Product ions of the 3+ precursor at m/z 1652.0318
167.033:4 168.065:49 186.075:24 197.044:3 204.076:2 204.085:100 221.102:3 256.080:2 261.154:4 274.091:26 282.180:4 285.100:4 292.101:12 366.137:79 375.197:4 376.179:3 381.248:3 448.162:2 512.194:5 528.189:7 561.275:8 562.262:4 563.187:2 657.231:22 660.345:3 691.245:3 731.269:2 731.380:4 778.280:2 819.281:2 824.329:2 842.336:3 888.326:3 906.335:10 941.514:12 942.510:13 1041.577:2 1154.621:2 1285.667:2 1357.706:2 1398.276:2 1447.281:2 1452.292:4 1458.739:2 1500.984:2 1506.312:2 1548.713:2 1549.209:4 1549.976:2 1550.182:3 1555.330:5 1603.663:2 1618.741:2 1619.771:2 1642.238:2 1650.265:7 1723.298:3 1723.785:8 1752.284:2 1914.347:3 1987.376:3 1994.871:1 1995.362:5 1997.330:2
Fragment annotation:
* 261.154 = y3
* 375.197 = y4
* 561.275 = y5
* 660.345 = y6
* 731.380 = y7
* 941.514 = y9
* 1154.621 = y11
* 1285.667 = y12
* 285.100 = b2
* 448.162 = b3
* 563.187 = b4
* 691.245 = b5
* 778.280 = b6
* 906.335 = b7
* 221.102 = b2-CH4SO
* 842.336 = b7-CH4SO
* 888.326 = b7-H2O
* 168.065 = HexNAc-2H2O oxonium
* 186.075 = HexNAc-H2O oxonium
* 204.085 = HexNAc oxonium
* 274.091 = NeuAc-H2O oxonium
* 292.101 = NeuAc oxonium
* 366.137 = HexHexNAc oxonium
* 512.194 = HexHexNAcFuc oxonium
* 528.189 = Hex2HexNAc oxonium
* 657.231 = HexHexNAcNeuAc oxonium
* 1548.713 = Y0 2+
* 1650.265 = Y1 2+
* 1994.871 = Y5 2+
* 282.180 = internal PIA
* 381.248 = internal VPIA
* 942.510 = y9 M+1
* 1549.209 = Y0 2+ M+1
* 1995.362 = Y5 2+ M+1
Rank 1: M(+15.99)HYDQSQPPYYN(+1856.66)VTAMNVPIAVWNGGK with an M+1 precursor, 90%
Modified residues: oxidation on M1 and an N-glycan of composition HexNAc3Hex5Fuc1NeuAc1 on N12 | Chemical formula: C210H318N40O93S2 | Observed mass: 4953.074 Da (M+1 peak) | Order not fixed by the main ion series: M1-H2, P8-A15, N17-V18, P19-I20, G25-K27

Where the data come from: Digestion enzyme: trypsin. Precursor fragmentation: HCD.